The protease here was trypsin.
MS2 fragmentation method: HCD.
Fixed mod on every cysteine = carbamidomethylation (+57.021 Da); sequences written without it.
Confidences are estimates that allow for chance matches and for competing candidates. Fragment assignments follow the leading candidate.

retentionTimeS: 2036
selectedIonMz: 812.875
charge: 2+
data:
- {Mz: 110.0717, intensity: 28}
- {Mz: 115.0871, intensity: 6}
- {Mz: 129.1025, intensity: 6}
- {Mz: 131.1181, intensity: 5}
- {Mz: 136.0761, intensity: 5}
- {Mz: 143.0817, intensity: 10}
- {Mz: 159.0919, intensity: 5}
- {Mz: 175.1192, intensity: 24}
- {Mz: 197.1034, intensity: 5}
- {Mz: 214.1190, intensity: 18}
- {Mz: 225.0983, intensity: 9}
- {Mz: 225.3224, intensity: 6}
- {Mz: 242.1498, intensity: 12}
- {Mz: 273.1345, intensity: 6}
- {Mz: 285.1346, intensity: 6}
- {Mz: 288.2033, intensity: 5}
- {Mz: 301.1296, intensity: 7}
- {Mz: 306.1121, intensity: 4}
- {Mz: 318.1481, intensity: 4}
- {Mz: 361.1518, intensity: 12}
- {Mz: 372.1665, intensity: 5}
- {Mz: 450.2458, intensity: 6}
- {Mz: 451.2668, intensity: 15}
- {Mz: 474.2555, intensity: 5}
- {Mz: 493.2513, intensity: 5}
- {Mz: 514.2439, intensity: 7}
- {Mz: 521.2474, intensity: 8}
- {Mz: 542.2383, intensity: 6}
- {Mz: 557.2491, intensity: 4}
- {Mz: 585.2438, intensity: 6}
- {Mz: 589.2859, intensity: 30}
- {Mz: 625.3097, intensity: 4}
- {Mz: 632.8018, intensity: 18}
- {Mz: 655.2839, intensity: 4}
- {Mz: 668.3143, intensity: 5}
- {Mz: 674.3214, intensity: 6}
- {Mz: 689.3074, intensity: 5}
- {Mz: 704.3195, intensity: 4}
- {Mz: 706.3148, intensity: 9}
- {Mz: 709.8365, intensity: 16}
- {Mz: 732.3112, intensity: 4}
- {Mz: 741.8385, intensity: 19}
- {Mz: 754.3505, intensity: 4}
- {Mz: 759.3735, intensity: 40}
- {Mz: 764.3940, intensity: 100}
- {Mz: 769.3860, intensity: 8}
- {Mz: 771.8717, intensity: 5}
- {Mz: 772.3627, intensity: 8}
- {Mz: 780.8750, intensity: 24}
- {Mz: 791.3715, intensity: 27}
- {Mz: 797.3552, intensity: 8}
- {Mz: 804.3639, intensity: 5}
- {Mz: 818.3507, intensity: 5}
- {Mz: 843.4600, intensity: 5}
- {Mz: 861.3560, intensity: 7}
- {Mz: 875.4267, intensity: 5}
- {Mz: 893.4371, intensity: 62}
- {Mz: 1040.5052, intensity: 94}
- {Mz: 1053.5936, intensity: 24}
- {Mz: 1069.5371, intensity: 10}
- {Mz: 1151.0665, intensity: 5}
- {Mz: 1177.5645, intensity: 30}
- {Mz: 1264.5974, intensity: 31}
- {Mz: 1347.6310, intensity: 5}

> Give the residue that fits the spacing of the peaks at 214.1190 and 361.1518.
Measured gap 147.0328 versus residue mass 147.0354: a match to methionine (M) with oxidation.

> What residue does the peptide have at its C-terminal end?
Arginine [R].

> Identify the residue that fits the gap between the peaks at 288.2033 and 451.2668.
The step is 163.0635; tyrosine (Y) has residue mass 163.0633 and matches it.

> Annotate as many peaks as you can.
175.1192 is y1, 288.2033 is y2, 451.2668 is y3, 764.3940 is y6, 893.4371 is y7, 1040.5052 is y8, 1177.5645 is y9, 589.2859 is y9 2+, 1264.5974 is y10, 632.8018 is y10 2+, 706.3148 is y11 2+, 741.8385 is y12 2+, 143.0817 is b1, 214.1190 is b2, 361.1518 is b3, 585.2438 is b5, 732.3112 is b6, 861.3560 is b7, 875.4267 is y7-H2O, 1347.6310 is y11-CH4SO, 674.3214 is y11-CH4SO 2+, 709.8365 is y12-CH4SO 2+, 521.2474 is b5-CH4SO, 668.3143 is b6-CH4SO, 797.3552 is b7-CH4SO, 115.0871 is a1, 557.2491 is a5, 704.3195 is a6, 780.8750 is prec-CH4SO 2+, 804.3639 is prec-NH3 2+, 197.1034 is internal-SH-CO, 225.0983 is internal-SH, 285.1346 is internal-HF, 306.1121 is internal-AM[Oxidation]S, 372.1665 is internal-SHF, 110.0717 is immonium H, 136.0761 is immonium Y

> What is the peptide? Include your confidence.
[Carbamyl]-VAM[Oxidation]SHFEPSEYIR
Certainty: very likely, 85%
Lower-ranked matches: n/a

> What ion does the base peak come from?
The peak at m/z 764.3940 is the ion y6, which here means the last 6 residues (PSEYIR), charge 1+.

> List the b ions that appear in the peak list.
b1, b2, b3, b5, b6 and b7.

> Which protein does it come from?
Aconitate hydratase, mitochondrial (Aco2, Q99KI0), residues 32 to 44.